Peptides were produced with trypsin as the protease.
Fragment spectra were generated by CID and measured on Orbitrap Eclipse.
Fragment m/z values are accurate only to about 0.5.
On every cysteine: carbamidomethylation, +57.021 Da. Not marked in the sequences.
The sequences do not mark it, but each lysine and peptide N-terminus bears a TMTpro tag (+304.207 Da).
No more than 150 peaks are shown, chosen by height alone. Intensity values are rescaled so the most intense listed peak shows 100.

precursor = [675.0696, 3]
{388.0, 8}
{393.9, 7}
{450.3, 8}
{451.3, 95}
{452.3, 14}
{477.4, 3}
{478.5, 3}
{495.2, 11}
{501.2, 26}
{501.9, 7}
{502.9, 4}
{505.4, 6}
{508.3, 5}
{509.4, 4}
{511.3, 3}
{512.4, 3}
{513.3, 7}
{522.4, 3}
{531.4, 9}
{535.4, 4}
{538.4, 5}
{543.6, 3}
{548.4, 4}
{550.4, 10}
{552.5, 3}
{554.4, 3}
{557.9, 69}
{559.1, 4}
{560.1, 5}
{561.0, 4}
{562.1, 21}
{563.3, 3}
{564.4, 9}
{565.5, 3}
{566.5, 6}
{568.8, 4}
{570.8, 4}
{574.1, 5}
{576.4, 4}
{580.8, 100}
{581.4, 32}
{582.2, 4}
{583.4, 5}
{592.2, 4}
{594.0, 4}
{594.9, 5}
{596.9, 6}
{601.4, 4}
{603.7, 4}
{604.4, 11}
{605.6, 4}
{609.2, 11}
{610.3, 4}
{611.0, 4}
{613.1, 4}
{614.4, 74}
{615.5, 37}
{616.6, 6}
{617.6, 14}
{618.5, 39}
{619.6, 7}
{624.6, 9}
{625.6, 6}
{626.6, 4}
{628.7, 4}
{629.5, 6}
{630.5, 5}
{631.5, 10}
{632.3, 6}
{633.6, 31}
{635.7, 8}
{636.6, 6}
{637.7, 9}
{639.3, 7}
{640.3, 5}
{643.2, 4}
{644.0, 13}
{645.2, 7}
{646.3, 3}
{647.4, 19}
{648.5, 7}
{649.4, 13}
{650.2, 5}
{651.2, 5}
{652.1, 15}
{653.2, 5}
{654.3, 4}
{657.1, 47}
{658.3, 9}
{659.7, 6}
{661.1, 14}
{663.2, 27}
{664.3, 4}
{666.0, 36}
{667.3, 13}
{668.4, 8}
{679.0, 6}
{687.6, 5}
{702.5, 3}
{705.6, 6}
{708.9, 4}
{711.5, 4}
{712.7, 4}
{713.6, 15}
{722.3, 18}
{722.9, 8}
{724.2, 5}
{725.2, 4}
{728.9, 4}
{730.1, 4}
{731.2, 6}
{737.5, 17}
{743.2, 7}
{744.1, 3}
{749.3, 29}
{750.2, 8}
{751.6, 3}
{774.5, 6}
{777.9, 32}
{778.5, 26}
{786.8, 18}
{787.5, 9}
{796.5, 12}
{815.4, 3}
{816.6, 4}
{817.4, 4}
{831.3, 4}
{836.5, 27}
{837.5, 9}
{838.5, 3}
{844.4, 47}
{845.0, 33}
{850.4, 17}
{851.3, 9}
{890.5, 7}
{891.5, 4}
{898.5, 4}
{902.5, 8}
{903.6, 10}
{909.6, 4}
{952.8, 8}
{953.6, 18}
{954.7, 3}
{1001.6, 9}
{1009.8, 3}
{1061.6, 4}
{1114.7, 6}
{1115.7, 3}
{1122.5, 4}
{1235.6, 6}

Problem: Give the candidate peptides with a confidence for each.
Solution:
  NLELQVLLESEK - high, 99%

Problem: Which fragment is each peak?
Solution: {"451.3": "y1", "667.3": "y3", "796.5": "y4", "909.6": "y5", "774.5": "b4", "902.5": "b5", "1001.6": "b6", "501.2": "b6++", "1114.7": "b7", "557.9": "b7++", "614.4": "b8++", "722.3": "b10++", "649.4": "y3-H2O", "713.6": "b10-H2O++", "777.9": "b11-H2O++", "452.3": "y1 13C", "650.2": "y3-H2O 13C", "1115.7": "b7 13C"}

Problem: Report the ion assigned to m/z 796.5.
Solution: The ion at m/z 796.5 is y4, corresponding to the last 4 residues (ESEK), charge 1+.